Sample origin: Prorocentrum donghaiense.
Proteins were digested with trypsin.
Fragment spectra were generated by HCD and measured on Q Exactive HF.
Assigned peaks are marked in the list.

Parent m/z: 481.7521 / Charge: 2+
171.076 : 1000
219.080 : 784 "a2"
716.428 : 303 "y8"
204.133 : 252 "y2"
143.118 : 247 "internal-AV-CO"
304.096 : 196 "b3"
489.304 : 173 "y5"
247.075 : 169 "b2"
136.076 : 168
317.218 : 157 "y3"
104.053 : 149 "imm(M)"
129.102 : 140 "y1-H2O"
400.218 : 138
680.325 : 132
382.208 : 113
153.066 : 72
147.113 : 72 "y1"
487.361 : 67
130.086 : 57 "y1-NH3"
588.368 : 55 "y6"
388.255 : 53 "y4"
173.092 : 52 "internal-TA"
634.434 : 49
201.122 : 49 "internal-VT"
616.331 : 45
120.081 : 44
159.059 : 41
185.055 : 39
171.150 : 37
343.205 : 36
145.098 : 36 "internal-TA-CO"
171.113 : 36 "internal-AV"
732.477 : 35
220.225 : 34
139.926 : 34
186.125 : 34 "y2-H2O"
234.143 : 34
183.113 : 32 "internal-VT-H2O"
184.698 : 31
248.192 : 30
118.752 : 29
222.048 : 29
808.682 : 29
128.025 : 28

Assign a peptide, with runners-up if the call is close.
DMGAVTAIGK
Conf.: 99%
Not ruled out: n/a

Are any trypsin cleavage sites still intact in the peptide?
Zero missed sites.

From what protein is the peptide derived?
Uncharacterized protein (PCOR1329_LOCUS51486, A0ABN9UTB3, Prorocentrum cordatum), residues 90 to 99.

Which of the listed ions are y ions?
y1, y2, y3, y4, y5, y6 and y8.